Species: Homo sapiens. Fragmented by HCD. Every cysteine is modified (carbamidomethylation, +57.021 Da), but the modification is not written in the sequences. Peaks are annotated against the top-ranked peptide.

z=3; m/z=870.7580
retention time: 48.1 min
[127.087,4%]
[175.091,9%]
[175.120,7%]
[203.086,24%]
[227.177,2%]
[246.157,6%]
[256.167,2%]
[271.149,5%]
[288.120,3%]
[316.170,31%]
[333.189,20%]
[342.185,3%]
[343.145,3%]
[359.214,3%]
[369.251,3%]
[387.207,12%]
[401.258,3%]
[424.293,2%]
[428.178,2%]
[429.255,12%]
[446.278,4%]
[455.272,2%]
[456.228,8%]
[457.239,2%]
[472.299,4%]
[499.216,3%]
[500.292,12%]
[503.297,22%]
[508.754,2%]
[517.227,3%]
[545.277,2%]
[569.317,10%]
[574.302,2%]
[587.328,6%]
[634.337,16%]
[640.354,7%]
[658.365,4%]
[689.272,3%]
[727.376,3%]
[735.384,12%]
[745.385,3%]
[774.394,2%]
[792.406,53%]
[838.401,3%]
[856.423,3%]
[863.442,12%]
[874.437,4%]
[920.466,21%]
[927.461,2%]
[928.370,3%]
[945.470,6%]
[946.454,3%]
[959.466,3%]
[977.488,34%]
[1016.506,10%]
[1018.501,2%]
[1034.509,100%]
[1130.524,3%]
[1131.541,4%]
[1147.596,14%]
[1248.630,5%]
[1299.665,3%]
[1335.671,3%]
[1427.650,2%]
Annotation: 175.12: y1; 246.16: y2; 333.19: y3; 446.28: y4; 503.30: y5; 634.34: y6; 735.38: y7; 792.41: y8; 863.44: y9; 920.47: y10; 977.49: y11; 1034.51: y12; 1147.60: y13; 574.30: y13^2; 1248.63: y14; 1335.67: y15; 203.09: b2; 316.17: b3; 429.26: b4; 500.29: b5; 587.33: b6; 658.37: b7; 874.44: b9; 945.47: b10; 1016.51: b11; 1131.54: b12; 774.39: y8-H2O; 508.75: y12-H2O^2; 569.32: b6-H2O; 640.35: b7-H2O; 727.38: b8-H2O; 856.42: b9-H2O; 927.46: b10-H2O; 175.09: a2; 401.26: a4; 472.30: a5; 227.18: int(IL); 288.12: int(ASE)
Best match: AMILASASEAADGSSTLGGGAGTMGLSAR (firm)
Bonds covered: 25 of 28